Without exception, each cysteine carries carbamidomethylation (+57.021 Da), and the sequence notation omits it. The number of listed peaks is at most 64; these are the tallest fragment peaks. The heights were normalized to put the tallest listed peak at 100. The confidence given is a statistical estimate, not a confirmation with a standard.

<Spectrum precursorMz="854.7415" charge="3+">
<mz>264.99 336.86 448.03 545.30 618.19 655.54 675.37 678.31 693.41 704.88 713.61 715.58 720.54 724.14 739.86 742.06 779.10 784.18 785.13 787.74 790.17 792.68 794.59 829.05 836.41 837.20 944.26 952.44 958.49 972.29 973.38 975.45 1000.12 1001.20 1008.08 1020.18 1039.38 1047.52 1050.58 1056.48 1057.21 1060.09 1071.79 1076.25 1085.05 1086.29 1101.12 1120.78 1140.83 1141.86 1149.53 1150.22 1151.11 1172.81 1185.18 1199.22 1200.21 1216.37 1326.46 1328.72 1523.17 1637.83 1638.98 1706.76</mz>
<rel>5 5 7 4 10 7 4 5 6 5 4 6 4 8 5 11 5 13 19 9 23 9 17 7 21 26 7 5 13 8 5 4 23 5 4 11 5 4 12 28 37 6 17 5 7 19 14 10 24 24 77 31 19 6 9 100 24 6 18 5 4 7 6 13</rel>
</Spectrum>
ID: (-17.03)-QPPAAT(+79.97)LSQALGQLESSQQLGEVF
Probability correct: 0.60
Competing matches: (-17.03)-QPPAATLS(+79.97)QALGQLESSQQLGEVF, probability 0.25
The fragments leave the site open.
Peaks accounted for under the best match: 264.99 (y(2)) | 448.03 (b(5)) | 720.54 (b(14)++) | 724.14 (b(7)-H2O) | 742.06 (b(7)) | 785.13 (b(15)++) | 829.05 (b(8)) | 1000.12 (b(19)++) | 1047.52 (b(20)-H2O++) | 1056.48 (b(20)++) | 1085.05 (b(21)++) | 1149.53 (b(22)++) | 1150.22 (b(23)-H3PO4++) | 1199.22 (b(23)++) | 1326.46 (b(13))

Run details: Experimental condition: organism: Chlamydomonas reinhardtii; material: cells; genotype: wild type; medium: photoautotrophic, nitrogen-deficient, air with 5% CO2. The proteins had been digested by trypsin. Which instrument? LTQ Orbitrap. Expect fragment mass errors of up to 0.5 m/z.